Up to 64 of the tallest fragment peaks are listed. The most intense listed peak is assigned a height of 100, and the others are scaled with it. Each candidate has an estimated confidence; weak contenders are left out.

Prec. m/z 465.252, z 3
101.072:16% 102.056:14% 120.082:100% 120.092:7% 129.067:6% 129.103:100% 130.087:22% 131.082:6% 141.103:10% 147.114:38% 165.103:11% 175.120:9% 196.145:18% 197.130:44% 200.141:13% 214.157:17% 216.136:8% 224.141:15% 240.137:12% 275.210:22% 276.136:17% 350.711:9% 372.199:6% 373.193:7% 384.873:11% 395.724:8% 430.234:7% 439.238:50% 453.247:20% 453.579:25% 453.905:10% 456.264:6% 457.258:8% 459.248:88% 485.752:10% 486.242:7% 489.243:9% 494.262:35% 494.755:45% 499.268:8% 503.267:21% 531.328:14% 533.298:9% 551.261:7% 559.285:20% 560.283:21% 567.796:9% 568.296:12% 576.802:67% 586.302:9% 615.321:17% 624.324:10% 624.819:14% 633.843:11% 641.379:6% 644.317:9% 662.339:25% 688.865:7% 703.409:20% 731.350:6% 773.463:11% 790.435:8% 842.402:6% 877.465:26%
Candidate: QLFQSKEEEKK (0.99)
Mods: none | Bonds covered: 8 of 10 | Protein match: Flagellar motor protein MotB (C3Y92_18485, A0A4P6HPA4) | Residues: 44-54
Labelled peaks: y1+ +K (147.114) | y2+ +K (275.210) | y4+ +EE (533.298) | y5+ +E (662.339) | y6+ +K (790.435) | y6++ (395.724) | y7+ +S (877.465) | y7++ (439.238) | y8++ +Q (503.267) | y9++ +F (576.802) | y9+++ (384.873) | b10++ (624.324) | y1-H2O+ (129.103) | y1-NH3+ (130.087) | y7-H2O++ (430.234) | y8-H2O++ (494.262) | y8-NH3++ (494.755) | y9-H2O++ (567.796) | b2-H2O+ (224.141) | b3-NH3+ (372.199) | b4-H2O+ (499.268) | b5-H2O+ (586.302) | b9-H2O++ (551.261) | b10-H2O++ (615.321) | a1+ (101.072) | a2+ (214.157) | parent-H2O+++ (459.248) | SK internal (216.136) | FQ internal (276.136) | E immonium (102.056) | F immonium (120.082) | y9-H2O++ M+1 (568.296)

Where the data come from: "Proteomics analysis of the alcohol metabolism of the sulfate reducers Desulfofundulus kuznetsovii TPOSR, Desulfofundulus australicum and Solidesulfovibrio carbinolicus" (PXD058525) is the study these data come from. The sample: material: cells; genotype: wild type; treatment: electron donor: ethanol; dose: 20 mM; medium: sulfate basal medium with cobalt and vitamin B12; time: mid-exponential phase. Proteins were subjected to digestion with trypsin. Fragmentation: HCD; instrument: Orbitrap Exploris 480.